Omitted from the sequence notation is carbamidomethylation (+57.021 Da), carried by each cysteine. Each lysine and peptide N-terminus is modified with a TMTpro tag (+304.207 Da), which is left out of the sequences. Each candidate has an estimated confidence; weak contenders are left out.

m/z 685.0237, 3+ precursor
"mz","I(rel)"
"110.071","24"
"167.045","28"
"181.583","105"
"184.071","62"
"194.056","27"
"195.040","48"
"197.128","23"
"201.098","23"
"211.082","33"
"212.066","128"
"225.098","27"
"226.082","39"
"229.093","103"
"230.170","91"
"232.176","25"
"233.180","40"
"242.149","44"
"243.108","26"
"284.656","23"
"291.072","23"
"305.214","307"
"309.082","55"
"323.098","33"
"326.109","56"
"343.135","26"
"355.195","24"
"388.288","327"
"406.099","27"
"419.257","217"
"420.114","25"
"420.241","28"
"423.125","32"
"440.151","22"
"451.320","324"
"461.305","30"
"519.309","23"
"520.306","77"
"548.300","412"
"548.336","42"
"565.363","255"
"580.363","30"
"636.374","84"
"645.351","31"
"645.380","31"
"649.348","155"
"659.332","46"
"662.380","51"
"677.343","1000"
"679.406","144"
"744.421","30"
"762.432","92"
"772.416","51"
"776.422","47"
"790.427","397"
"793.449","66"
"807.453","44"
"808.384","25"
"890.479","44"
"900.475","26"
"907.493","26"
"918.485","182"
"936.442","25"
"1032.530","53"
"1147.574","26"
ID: NEELQNNNNNNK 0.99
Precursor mass error: +0.6 ppm | Bonds covered: 11 of 11 | Order taken from the database: none
Fragment assignments:
201.098: int. NN-28
229.093: int. NN
242.149: int. LQ
243.108: int. QN
305.214: intact tag
343.135: int. NNN
419.257: b1
451.320: y1
520.306: a2
548.300: b2
548.336: y2-17
565.363: y2
649.348: a3
659.332: b3-18
662.380: y3-17
677.343: b3
679.406: y3
762.432: a4
772.416: b4-18
776.422: y4-17
790.427: b4
793.449: y4
900.475: b5-18
907.493: y5
918.485: b5
1032.530: b6

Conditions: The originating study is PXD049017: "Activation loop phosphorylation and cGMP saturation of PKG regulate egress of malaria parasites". Source species: Plasmodium falciparum 3D7. Sample details: strain: 3D7; material: schizonts; treatment: compound 2 for 2 h then washout for 15 min; extract: phosphopeptides (SMOAC TiO2 and Fe-NTA), high pH reversed-phase fraction; tmt mix: PKG-GFP control, pkg T695A and pkg T695E lines (rapamycin treated), 3 biological x 2 technical replicates; fraction: 4. Digestion of the proteins employed trypsin. Fragmentation by HCD; spectra measured on Orbitrap Eclipse.